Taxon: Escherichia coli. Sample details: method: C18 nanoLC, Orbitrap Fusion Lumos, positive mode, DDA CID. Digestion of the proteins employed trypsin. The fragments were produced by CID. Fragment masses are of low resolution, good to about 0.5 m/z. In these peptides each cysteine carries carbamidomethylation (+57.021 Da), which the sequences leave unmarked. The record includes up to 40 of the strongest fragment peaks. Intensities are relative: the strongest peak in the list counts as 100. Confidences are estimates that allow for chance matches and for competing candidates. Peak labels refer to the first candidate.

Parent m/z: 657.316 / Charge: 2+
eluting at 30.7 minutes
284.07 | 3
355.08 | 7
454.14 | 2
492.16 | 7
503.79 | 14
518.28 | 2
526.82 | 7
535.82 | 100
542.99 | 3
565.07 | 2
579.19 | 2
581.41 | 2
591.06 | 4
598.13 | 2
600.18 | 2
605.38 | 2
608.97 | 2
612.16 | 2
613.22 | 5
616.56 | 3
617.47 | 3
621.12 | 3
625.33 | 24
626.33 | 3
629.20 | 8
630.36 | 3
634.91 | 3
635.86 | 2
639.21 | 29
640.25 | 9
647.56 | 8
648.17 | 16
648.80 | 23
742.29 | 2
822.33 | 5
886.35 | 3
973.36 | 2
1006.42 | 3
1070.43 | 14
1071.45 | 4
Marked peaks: y4+ 492.16, y5+ +H 629.20, y6+ +L 742.29, y8+ +GS 886.35, y10+ +PS 1070.43, y10++ 535.82, y11++ +E 600.18, b8+ 822.33, y5-NH3+ 612.16, precursor-H2O++ 648.17, y5+ isotope 630.36, y10+ isotope 1071.45
Candidates, best first:
1) NEPSGSLHGLM[Oxidation]R, probability 0.99
Formula: C53H88N18O19S | Calculated monoisotopic mass: 1312.6194 Da | Explained intensity: 49% | Bonds covered: 6 of 11 | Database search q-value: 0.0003 | Precursor neutral mass: 1312.617 Da